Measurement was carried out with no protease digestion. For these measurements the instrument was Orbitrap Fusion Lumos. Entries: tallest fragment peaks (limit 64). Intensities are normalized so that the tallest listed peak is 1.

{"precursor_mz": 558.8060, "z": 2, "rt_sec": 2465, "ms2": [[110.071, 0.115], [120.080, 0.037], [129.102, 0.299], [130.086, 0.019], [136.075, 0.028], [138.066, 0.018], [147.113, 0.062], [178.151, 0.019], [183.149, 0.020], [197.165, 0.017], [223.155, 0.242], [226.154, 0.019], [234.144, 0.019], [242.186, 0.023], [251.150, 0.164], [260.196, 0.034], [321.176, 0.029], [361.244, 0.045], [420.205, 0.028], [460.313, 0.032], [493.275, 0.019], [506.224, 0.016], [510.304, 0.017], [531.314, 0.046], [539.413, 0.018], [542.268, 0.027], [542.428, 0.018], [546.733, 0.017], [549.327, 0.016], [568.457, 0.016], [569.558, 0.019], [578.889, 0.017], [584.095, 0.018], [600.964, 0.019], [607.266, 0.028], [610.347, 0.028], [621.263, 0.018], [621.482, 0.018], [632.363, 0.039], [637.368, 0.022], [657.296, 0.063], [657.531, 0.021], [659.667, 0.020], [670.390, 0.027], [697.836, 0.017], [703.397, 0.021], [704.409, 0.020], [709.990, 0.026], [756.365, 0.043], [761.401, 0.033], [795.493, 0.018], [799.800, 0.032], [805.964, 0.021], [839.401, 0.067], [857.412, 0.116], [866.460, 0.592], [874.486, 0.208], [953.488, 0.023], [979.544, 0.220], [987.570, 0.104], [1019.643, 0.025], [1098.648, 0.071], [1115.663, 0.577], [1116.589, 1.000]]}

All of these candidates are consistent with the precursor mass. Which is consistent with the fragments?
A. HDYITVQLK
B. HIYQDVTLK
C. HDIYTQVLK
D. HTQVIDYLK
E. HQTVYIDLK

Candidate B.

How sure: 99%
Annotated peaks: imm(H) at 110.071, y1-H2O at 129.102, y1-NH3 at 130.086, imm(Y) at 136.075, y1 at 147.113, a2 at 223.155, b2 at 251.150, y2 at 260.196, y3 at 361.244, b7-H2O^2+ at 420.205, y4 at 460.313, internal YQDV at 506.224, b4 at 542.268, b5 at 657.296, y6 at 703.397, b6 at 756.365, b7-H2O at 839.401, b7 at 857.412, y7 at 866.460, y8 at 979.544
Further peaks fit a co-eluting peptide: KLLETPISSK, charge 2, m/z 558.34; its peaks: y2 at 234.144, b2 at 242.186, y3 at 321.176, y5 at 531.314, y6 at 632.363, y7 at 761.401, b7 at 795.493, y8 at 874.486, y9 at 987.570